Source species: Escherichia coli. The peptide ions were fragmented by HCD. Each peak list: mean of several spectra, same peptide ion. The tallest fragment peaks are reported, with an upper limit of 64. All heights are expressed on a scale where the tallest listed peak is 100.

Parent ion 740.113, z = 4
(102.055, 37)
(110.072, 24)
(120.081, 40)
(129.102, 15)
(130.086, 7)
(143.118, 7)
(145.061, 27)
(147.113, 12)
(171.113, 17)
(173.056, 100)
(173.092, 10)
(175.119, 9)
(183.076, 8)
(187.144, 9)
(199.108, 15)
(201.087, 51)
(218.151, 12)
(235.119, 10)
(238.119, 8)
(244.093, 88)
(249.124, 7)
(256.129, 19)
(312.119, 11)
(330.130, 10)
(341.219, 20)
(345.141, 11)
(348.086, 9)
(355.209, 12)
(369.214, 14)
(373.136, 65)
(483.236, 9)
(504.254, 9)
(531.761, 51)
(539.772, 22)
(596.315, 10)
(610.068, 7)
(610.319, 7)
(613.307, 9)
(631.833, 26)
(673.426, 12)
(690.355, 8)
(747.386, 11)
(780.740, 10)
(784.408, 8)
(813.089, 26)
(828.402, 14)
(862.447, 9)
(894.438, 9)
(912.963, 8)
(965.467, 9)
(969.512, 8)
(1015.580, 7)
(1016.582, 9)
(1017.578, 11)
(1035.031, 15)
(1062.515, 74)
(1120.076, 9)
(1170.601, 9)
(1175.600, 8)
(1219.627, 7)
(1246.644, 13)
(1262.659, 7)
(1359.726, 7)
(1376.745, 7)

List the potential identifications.
EAE[Carboxy]FPTGIMLEQHAIAIPHC[Carbamidomethyl]EAIHAK
Confidence: highly likely, 90%
Competing matches: none close

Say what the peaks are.
102.06 (a_1) | 110.07 (imm H) | 120.08 (imm F) | 129.10 (y_1-H2O) | 130.09 (y_1-NH3) | 143.12 (GI-CO internal) | 147.11 (y_1) | 171.11 (GI internal) | 173.09 (a_2) | 183.08 (b_2-H2O) | 199.11 (PT internal) | 201.09 (b_2) | 218.15 (y_2) | 235.12 (PH internal) | 238.12 (PTG-H2O internal) | 256.13 (PTG internal) | 355.21 (y_3) | 369.21 (PTGI internal) | 483.24 (y_8 2+) | 531.76 (y_9 2+) | 690.36 (y_18 3+) | 780.74 (y_21 3+) | 784.41 (y_14 2+) | 813.09 (y_22 3+) | 828.40 (y_7) | 912.96 (y_16 2+) | 965.47 (y_8) | 969.51 (y_17 2+) | 1035.03 (y_18 2+) | 1062.52 (y_9) | 1120.08 (y_20 2+) | 1170.60 (y_21 2+) | 1175.60 (y_10) | 1246.64 (y_11) | 1359.73 (y_12)

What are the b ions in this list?
b2.